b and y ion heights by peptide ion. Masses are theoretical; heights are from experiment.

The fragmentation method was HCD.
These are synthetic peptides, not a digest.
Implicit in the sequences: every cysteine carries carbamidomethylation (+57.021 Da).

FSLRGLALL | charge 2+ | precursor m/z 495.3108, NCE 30
132.102 39 y1
235.108 2 b2
245.186 20 y2
373.221 3 b7++
429.763 2 b8++
504.293 3 b4
561.314 1 b5
642.430 2 y6
674.398 10 b6
745.436 100 b7
755.514 8 y7
842.546 7 y8
858.520 61 b8

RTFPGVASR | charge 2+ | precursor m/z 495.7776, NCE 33
175.119 100 y1
258.156 8 b2
262.151 6 y2
293.669 18 y6++
329.687 3 b6++
333.188 5 y3
367.203 5 y7++
405.224 21 b3
408.722 4 b8++
432.257 3 y4
489.278 14 y5
559.299 31 b5
586.331 75 y6
658.367 47 b6
729.404 36 b7
733.399 43 y7
816.436 39 b8
834.447 81 y8

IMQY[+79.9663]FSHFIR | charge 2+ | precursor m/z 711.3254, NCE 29
175.119 33 y1
245.132 17 b2
288.203 9 y2
373.190 8 b3
435.271 26 y3
572.330 19 y4
589.263 42 y8++
616.220 15 b4
654.783 100 y9++
659.362 38 y5
806.431 46 y6
1049.460 61 y7
1177.519 44 y8
1308.559 15 y9

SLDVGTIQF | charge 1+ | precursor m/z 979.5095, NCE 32
201.123 17 b2
294.145 43 y2
316.150 100 b3
407.229 12 y3
415.219 22 b4
472.240 12 b5
573.288 36 b6
686.372 9 b7

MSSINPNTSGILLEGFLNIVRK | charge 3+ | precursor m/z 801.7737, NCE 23
306.112 5 b3
533.239 10 b5
779.969 10 y14++
887.515 5 y16++
936.041 100 y17++
993.063 52 y18++
1049.605 5 y19++
1093.121 5 y20++
1136.637 10 y21++

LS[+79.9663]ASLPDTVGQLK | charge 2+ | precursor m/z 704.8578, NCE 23
147.113 2 y1
260.197 2 y2
281.090 5 b2
352.127 2 b3
429.240 3 y8++
439.159 5 b4
445.277 8 y4
544.345 1 y5
552.243 6 b5
645.393 2 y6
648.316 1 y12++
760.420 3 y7
857.473 100 y8
970.557 9 y9
1057.589 7 y10
1128.626 5 y11